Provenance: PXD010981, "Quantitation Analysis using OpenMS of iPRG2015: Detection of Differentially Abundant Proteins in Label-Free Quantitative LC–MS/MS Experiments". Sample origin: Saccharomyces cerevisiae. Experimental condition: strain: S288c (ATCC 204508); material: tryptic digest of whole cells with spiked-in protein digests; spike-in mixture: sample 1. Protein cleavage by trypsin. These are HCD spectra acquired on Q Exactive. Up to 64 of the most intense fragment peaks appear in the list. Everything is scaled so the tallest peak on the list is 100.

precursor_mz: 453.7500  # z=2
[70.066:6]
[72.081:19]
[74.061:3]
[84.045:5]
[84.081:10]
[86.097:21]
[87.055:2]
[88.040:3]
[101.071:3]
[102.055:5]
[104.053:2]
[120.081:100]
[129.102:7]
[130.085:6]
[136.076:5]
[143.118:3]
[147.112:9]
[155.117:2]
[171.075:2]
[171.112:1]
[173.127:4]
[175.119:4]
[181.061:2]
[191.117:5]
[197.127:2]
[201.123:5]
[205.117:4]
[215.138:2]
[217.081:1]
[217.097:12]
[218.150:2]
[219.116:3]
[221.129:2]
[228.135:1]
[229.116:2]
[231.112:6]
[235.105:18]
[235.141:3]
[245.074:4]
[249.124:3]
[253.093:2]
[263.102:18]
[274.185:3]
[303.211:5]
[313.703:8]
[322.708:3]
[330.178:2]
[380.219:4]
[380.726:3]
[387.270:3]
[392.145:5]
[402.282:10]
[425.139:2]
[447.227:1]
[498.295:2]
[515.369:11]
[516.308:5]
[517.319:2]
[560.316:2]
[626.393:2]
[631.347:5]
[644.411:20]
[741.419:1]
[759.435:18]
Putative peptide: FDELKVR [fairly high, 90%]
Modifications: none; Molecular formula: C41H67N11O12; Bonds covered: 6 of 6; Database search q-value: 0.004; Specificity: one end was not made by the enzyme
Peak labels: 72.081 (V immonium), 84.045 (E-H2O immonium), 84.081 (K-NH3 immonium), 86.097 (L/I immonium), 88.040 (D immonium), 102.055 (E immonium), 120.081 (F immonium), 175.119 (y1+), 217.081 (internal DE-CO), 235.105 (a2+), 245.074 (internal DE), 263.102 (b2+), 274.185 (y2+), 313.703 (y5-H2O++), 322.708 (y5++), 380.219 (y6++), 392.145 (b3+), 402.282 (y3+), 515.369 (y4+), 626.393 (y5-H2O+), 644.411 (y5+), 741.419 (y6-H2O+), 759.435 (y6+)